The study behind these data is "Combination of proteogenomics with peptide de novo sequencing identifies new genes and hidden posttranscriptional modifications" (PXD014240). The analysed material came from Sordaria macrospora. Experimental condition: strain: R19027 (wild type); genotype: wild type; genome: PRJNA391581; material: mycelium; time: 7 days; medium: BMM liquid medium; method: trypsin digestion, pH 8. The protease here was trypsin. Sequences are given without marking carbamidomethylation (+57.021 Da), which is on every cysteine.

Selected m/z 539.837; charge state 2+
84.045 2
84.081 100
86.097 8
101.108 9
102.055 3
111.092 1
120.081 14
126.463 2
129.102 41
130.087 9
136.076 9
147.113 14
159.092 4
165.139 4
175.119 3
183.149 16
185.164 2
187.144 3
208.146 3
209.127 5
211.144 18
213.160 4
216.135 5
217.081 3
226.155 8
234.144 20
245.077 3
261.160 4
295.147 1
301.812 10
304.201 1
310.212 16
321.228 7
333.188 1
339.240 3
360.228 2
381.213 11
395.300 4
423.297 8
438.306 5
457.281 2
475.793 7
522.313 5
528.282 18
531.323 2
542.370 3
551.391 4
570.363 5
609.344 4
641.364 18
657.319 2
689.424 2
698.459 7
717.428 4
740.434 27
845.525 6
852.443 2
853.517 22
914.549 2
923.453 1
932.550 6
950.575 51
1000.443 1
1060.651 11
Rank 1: KPLVIFFSK (very strong)
Modified residues: none; Calculated monoisotopic mass: 1077.6587 Da; Share of listed intensity explained: 83%; Backbone bonds with an ion: 8 of 8; Protein match: Transketolase-like pyrimidine-binding domain-containing protein (SMACR_04160, A0A8S8ZP83); Location: 284-292; Taxon: Sordaria macrospora; Neutral mass: 1077.659 Da
Marked peaks:
84.045 2 n/a
84.081 100 immonium K-NH3
86.097 8 immonium L/I
101.108 9 a1
102.055 3 n/a
111.092 1 n/a
120.081 14 immonium F
126.463 2 n/a
129.102 41 y1-H2O
130.087 9 y1-NH3
136.076 9 n/a
147.113 14 y1
159.092 4 n/a
165.139 4 n/a
175.119 3 n/a
183.149 16 n/a
185.164 2 internal LV-CO
187.144 3 n/a
208.146 3 b2-H2O
209.127 5 b2-NH3
211.144 18 b4-NH3++
213.160 4 internal LV
216.135 5 y2-H2O
217.081 3 n/a
226.155 8 b2
234.144 20 y2
245.077 3 n/a
261.160 4 internal IF
295.147 1 n/a
301.812 10 n/a
304.201 1 n/a
310.212 16 internal PLV
321.228 7 b3-H2O
333.188 1 n/a
339.240 3 b3
360.228 2 internal VIF
381.213 11 y3
395.300 4 n/a
423.297 8 internal PLVI
438.306 5 b4
457.281 2 n/a
475.793 7 y8++
522.313 5 n/a
528.282 18 y4
531.323 2 parent-NH3++
542.370 3 n/a
551.391 4 b5
570.363 5 internal PLVIF
609.344 4 n/a
641.364 18 y5
657.319 2 n/a
689.424 2 n/a
698.459 7 b6
717.428 4 internal PLVIFF
740.434 27 y6
845.525 6 b7
852.443 2 n/a
853.517 22 y7
914.549 2 b8-H2O
923.453 1 n/a
932.550 6 b8
950.575 51 y8
1000.443 1 n/a
1060.651 11 n/a